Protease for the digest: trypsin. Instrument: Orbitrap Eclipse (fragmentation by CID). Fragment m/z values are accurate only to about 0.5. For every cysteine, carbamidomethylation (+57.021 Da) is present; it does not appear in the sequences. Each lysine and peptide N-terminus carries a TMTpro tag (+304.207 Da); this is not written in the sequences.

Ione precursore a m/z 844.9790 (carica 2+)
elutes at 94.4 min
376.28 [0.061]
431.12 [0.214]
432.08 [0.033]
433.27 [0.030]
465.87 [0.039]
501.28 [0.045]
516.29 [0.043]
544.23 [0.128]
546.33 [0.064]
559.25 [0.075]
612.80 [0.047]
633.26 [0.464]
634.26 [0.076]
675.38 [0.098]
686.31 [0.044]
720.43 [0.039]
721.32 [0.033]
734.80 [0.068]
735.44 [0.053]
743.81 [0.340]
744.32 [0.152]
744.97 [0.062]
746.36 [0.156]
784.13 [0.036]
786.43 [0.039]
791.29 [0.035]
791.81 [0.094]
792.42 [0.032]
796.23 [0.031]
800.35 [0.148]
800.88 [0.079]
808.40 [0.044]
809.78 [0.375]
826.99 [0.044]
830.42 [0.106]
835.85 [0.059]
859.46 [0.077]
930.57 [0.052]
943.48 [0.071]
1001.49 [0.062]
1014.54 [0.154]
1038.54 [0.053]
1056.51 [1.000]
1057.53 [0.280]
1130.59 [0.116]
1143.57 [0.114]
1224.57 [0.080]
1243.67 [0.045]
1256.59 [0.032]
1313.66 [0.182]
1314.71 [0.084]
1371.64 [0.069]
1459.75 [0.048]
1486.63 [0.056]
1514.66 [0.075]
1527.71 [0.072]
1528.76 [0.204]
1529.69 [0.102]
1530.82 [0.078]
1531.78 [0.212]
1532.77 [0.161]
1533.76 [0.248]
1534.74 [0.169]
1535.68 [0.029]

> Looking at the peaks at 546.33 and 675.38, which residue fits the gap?
The match is glutamate (E): gap 129.05, residue mass 129.04.

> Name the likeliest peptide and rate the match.
- AGLEAIAAELAAER, 0.99

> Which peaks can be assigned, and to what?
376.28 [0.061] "b1"
431.12 [0.214] "?"
432.08 [0.033] "?"
433.27 [0.030] "b2"
465.87 [0.039] "?"
501.28 [0.045] "?"
516.29 [0.043] "?"
544.23 [0.128] "?"
546.33 [0.064] "b3"
559.25 [0.075] "y5"
612.80 [0.047] "?"
633.26 [0.464] "?"
634.26 [0.076] "?"
675.38 [0.098] "b4"
686.31 [0.044] "?"
720.43 [0.039] "?"
721.32 [0.033] "?"
734.80 [0.068] "?"
735.44 [0.053] "?"
743.81 [0.340] "?"
744.32 [0.152] "?"
744.97 [0.062] "?"
746.36 [0.156] "b5"
784.13 [0.036] "?"
786.43 [0.039] "?"
791.29 [0.035] "?"
791.81 [0.094] "?"
792.42 [0.032] "?"
796.23 [0.031] "?"
800.35 [0.148] "?"
800.88 [0.079] "?"
808.40 [0.044] "?"
809.78 [0.375] "?"
826.99 [0.044] "?"
830.42 [0.106] "y8"
835.85 [0.059] "?"
859.46 [0.077] "b6"
930.57 [0.052] "b7"
943.48 [0.071] "y9"
1001.49 [0.062] "b8"
1014.54 [0.154] "y10"
1038.54 [0.053] "?"
1056.51 [1.000] "?"
1057.53 [0.280] "?"
1130.59 [0.116] "b9"
1143.57 [0.114] "y11"
1224.57 [0.080] "?"
1243.67 [0.045] "b10"
1256.59 [0.032] "y12"
1313.66 [0.182] "y13"
1314.71 [0.084] "?"
1371.64 [0.069] "?"
1459.75 [0.048] "?"
1486.63 [0.056] "?"
1514.66 [0.075] "b13"
1527.71 [0.072] "?"
1528.76 [0.204] "?"
1529.69 [0.102] "?"
1530.82 [0.078] "?"
1531.78 [0.212] "?"
1532.77 [0.161] "?"
1533.76 [0.248] "?"
1534.74 [0.169] "?"
1535.68 [0.029] "?"

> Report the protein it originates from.
Transcriptional regulator, GntR family (KY5_2167, A0A291Q6R4), residues 87 to 100.